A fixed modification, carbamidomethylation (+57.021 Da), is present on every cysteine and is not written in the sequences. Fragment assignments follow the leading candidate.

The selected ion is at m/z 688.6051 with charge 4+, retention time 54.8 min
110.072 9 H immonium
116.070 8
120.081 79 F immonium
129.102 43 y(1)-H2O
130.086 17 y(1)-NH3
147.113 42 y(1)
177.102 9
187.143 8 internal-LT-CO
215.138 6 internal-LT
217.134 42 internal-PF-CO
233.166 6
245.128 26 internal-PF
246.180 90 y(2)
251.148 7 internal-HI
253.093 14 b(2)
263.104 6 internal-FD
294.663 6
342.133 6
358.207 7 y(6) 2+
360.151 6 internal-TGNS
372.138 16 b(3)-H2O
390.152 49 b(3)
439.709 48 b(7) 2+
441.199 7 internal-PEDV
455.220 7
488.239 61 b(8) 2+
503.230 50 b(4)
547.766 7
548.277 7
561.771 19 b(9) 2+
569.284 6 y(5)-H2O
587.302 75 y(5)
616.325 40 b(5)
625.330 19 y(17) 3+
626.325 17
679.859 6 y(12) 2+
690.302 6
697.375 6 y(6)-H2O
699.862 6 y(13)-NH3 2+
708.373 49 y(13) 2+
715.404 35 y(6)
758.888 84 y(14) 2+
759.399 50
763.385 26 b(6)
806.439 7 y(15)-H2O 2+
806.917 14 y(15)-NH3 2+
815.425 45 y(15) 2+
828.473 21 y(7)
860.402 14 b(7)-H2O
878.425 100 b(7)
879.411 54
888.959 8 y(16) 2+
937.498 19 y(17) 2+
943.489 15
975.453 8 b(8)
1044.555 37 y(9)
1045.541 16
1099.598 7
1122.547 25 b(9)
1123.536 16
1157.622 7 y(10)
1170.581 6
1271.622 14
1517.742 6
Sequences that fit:
* DHHIIFDPFLTGNSLTDIKPEDVK [99%]
Modified residues: none | Formula: C125H191N31O39 | Theoretical neutral mass: 2750.3915 Da | Intensity explained: 83% | Bonds covered: 18 of 23 | From protein: UPF0173 metal-dependent hydrolase YtkL (ytkL, Q795U4) | Location: 17-40 | Order not shown by the fragments: D1-H2, N13-S14, T16-D17, P20-D22

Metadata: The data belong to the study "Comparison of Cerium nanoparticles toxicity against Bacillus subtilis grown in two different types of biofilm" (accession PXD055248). The sample material stems from Bacillus subtilis. Protein digestion was performed with trypsin. The mass spectrometer was Q Exactive.